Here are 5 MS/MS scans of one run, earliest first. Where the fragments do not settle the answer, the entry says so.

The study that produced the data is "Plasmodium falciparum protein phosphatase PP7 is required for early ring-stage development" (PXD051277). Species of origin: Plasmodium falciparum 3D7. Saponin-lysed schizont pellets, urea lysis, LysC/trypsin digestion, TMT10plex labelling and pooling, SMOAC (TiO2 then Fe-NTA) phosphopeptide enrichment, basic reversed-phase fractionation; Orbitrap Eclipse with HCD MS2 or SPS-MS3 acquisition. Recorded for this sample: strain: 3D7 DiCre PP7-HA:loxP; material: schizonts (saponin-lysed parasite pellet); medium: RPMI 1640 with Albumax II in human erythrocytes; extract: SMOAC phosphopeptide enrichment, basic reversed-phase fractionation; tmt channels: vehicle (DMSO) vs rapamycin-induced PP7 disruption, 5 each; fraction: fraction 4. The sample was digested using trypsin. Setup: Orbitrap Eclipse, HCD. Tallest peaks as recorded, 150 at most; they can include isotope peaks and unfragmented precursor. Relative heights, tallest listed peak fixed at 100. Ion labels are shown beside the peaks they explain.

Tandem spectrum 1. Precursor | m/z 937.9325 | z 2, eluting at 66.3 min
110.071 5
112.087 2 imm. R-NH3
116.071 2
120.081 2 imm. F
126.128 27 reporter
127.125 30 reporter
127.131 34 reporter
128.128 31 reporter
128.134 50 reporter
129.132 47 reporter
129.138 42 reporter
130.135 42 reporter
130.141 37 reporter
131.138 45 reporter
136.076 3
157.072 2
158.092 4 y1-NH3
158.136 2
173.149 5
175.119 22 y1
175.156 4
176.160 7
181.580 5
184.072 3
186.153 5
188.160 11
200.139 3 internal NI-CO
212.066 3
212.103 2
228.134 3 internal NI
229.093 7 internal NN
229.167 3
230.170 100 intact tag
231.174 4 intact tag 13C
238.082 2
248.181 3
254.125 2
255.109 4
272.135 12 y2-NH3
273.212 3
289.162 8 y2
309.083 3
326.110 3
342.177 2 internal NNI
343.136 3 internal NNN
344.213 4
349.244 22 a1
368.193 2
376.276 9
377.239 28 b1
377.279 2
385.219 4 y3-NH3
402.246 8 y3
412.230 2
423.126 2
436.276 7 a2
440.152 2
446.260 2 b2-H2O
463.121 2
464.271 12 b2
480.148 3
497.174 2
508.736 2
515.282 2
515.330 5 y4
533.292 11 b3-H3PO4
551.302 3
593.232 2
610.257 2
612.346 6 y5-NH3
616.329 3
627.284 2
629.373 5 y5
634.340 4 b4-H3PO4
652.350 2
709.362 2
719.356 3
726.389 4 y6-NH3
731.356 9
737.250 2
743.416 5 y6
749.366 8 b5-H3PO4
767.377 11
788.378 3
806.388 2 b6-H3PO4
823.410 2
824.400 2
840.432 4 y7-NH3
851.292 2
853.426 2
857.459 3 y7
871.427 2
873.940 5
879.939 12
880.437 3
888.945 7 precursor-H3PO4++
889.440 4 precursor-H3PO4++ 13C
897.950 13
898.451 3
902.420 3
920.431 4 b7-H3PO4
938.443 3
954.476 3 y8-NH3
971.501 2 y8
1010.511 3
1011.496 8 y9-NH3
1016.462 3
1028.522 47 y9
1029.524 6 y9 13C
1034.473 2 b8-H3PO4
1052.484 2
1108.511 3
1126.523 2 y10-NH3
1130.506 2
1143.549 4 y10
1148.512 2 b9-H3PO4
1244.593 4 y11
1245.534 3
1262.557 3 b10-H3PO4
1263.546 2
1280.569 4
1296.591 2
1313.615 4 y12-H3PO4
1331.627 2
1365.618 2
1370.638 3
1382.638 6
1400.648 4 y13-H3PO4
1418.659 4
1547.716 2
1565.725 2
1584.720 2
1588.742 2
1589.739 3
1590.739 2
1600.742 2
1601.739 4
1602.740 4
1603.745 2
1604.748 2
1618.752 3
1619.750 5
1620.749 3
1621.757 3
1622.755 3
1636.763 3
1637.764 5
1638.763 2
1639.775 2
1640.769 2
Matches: {"[+229.1629]-FSS[+79.9663]TDGNNNNIINR": "75%", "[+229.1629]-FSST[+79.9663]DGNNNNIINR": "20%"}
Too few site-determining ions to place the modification firmly.
Organism: Plasmodium falciparum
Measured neutral mass: 1873.850 Da

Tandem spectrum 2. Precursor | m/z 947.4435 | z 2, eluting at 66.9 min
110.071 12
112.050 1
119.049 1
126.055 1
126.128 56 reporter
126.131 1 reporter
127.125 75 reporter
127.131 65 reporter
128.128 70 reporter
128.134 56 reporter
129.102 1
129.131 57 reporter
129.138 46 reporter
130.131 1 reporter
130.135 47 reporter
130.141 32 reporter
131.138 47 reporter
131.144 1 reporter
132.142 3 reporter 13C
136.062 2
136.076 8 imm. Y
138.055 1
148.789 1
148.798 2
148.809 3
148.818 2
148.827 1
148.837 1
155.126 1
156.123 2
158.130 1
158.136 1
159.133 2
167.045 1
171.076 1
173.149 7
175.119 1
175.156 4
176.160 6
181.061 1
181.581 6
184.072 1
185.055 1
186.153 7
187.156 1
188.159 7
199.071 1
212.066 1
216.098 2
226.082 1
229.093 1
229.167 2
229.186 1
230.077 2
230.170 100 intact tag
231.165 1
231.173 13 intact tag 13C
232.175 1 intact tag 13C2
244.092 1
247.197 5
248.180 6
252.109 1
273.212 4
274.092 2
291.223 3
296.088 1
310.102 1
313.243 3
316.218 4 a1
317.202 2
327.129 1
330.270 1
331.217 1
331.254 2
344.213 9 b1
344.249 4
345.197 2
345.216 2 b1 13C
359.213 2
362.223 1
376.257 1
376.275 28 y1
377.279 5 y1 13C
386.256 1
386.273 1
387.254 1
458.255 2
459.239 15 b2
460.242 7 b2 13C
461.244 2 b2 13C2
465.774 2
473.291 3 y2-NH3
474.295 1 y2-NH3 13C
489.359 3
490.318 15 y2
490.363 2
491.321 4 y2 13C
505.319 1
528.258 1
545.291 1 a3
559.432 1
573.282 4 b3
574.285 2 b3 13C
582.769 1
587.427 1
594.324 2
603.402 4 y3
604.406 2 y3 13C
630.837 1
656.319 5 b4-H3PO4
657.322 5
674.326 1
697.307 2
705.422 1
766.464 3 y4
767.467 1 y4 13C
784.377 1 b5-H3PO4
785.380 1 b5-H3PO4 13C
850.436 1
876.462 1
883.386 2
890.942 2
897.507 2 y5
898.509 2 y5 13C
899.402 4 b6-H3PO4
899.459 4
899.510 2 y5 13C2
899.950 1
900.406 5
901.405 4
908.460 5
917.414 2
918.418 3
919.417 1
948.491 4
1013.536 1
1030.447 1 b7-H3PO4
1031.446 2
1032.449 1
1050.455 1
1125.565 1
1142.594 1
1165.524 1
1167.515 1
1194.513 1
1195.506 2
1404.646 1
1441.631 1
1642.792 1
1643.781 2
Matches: {"[+229.1629]-NDNT[+79.9663]QDMYINK[+229.1629]": "99%"}
Mods: a TMT 6/10/11-plex tag on the N-terminus, phosphorylation on T4 and a TMT 6/10/11-plex tag on K11
Chemical formula: C71[13C]8H127N18[15N]2O29PS
Calculated mass: 1892.8745 Da
Matched intensity: 79%
Organism: Plasmodium falciparum
Measured neutral mass: 1892.872 Da

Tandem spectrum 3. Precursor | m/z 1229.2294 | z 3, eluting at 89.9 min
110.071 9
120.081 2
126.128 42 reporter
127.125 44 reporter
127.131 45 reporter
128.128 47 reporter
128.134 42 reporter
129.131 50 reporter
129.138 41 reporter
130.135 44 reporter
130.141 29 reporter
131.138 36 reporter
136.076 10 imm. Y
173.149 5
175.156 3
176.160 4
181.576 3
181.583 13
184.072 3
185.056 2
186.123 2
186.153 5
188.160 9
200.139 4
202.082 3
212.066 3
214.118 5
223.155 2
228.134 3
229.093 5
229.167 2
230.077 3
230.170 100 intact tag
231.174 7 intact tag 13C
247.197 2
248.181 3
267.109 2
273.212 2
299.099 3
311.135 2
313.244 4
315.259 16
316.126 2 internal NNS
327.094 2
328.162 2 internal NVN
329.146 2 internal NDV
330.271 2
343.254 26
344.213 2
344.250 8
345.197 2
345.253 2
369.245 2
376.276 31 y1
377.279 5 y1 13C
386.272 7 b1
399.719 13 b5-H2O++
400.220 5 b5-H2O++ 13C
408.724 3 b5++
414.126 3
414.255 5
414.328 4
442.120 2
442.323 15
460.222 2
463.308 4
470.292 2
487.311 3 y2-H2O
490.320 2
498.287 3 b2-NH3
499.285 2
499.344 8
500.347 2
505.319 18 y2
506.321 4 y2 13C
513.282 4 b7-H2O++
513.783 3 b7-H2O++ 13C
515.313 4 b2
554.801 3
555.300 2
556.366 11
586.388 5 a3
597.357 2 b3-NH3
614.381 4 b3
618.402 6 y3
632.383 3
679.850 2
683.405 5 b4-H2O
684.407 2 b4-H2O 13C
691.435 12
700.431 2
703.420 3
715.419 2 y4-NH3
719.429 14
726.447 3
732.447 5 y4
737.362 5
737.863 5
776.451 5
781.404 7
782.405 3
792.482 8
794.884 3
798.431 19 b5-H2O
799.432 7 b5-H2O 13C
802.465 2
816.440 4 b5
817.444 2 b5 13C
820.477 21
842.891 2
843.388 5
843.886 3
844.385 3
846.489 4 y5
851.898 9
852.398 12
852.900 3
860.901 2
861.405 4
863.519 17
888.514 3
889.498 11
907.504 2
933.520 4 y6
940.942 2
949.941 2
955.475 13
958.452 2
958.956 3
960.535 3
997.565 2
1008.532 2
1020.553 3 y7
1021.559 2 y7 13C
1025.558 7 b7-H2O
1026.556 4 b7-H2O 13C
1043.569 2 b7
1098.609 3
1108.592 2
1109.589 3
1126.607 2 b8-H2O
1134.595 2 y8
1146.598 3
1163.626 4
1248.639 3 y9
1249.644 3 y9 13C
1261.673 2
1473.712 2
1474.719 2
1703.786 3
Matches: {"[+229.1629]-REVSDLNTY[+79.9663]S[+79.9663]DNDVNVNINNSSNNIEK[+229.1629]": "35%", "[+229.1629]-REVS[+79.9663]DLNTYS[+79.9663]DNDVNVNINNSSNNIEK[+229.1629]": "25%", "[+229.1629]-REVS[+79.9663]DLNTY[+79.9663]SDNDVNVNINNSSNNIEK[+229.1629]": "10%", "[+229.1629]-REVSDLNT[+79.9663]Y[+79.9663]SDNDVNVNINNSSNNIEK[+229.1629]": "10%"}
Too few site-determining ions to place the modification firmly.
Measured neutral mass: 3684.666 Da

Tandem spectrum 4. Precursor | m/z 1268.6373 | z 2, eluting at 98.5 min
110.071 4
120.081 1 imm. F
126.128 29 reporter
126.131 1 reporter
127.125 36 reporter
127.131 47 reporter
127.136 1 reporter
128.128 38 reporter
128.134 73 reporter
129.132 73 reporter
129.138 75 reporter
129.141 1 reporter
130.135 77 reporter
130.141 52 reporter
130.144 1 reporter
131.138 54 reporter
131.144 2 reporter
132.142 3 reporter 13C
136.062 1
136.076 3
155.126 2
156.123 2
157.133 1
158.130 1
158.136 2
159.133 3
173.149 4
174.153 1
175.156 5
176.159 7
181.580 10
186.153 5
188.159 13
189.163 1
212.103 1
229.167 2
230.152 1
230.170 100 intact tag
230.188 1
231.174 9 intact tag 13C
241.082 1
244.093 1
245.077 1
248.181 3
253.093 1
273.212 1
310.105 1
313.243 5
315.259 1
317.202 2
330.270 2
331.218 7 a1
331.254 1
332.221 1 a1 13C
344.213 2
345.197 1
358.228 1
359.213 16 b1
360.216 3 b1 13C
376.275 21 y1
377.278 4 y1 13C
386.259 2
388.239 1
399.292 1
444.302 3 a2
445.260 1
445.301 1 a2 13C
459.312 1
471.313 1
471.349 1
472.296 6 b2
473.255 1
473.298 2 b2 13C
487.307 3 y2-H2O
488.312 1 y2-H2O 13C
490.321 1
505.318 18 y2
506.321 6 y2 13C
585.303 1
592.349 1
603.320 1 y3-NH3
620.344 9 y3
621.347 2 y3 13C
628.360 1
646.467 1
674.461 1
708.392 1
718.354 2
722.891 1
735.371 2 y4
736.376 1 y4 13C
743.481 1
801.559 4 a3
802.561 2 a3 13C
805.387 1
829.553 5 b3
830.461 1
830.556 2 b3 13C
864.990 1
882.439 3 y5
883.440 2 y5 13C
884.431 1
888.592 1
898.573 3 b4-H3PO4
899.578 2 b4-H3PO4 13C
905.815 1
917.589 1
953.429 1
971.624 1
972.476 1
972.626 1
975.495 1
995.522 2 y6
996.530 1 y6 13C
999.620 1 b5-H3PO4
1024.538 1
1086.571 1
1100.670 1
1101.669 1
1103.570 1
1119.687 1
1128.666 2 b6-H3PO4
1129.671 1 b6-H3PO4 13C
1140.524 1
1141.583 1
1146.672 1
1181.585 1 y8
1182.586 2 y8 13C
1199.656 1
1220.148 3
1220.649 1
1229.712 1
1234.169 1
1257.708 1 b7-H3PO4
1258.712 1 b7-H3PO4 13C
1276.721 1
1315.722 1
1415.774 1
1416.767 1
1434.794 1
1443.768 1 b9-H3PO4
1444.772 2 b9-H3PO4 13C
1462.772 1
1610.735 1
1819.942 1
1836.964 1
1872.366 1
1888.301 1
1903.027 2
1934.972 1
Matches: {"[+229.1629]-ELK[+229.1629]S[+79.9663]TEEGELFDDEK[+229.1629]": "70%", "[+229.1629]-ELK[+229.1629]ST[+79.9663]EEGELFDDEK[+229.1629]": "30%"}
Too few site-determining ions to place the modification firmly.
Organism: Plasmodium falciparum
Measured neutral mass: 2535.260 Da

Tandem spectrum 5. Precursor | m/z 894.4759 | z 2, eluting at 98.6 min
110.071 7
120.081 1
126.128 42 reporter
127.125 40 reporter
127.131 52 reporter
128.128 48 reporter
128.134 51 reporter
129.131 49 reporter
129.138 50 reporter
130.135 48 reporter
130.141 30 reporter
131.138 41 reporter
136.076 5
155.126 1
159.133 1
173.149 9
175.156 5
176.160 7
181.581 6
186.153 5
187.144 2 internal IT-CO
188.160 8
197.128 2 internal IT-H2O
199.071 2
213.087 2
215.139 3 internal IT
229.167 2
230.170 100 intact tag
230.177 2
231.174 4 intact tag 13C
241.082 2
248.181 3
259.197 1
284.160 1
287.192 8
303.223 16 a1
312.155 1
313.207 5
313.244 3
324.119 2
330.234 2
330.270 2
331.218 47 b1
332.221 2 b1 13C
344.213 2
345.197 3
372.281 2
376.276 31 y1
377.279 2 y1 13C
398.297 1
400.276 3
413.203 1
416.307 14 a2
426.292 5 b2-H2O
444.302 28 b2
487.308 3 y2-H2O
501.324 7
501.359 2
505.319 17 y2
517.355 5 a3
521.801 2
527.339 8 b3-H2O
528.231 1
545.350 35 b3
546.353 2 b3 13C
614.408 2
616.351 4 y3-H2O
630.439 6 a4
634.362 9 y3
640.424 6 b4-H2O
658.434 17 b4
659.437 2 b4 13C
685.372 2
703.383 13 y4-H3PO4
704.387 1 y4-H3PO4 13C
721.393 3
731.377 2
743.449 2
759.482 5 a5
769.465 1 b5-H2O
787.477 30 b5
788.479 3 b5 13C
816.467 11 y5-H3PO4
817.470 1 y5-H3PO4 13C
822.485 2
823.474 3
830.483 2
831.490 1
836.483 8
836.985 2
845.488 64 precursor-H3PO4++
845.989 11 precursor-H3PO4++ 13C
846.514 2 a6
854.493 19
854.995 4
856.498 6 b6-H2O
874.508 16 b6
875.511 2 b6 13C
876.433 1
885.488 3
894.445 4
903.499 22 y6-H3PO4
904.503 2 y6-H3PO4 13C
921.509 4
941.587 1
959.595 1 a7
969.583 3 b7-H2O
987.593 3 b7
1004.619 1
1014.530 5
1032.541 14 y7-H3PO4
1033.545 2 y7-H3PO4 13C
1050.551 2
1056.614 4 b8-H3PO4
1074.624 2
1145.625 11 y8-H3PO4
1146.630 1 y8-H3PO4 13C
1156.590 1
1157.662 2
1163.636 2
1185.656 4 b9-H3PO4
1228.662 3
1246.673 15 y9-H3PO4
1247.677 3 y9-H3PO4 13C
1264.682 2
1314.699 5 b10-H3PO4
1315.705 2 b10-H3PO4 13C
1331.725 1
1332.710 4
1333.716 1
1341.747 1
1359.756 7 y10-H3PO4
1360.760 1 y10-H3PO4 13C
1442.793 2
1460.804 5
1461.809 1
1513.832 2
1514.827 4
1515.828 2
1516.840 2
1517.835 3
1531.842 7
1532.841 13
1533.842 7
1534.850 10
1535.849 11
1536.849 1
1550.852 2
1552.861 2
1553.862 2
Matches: {"[+229.1629]-TITLESLS[+79.9663]EEK[+229.1629]": "99%"}
Mods: a TMT 6/10/11-plex tag on the N-terminus, phosphorylation on S8 and a TMT 6/10/11-plex tag on K11
Chemical formula: C69[13C]8H133N14[15N]2O29P
Calculated mass: 1786.9371 Da
Matched intensity: 79%
Organism: Plasmodium falciparum
Measured neutral mass: 1786.937 Da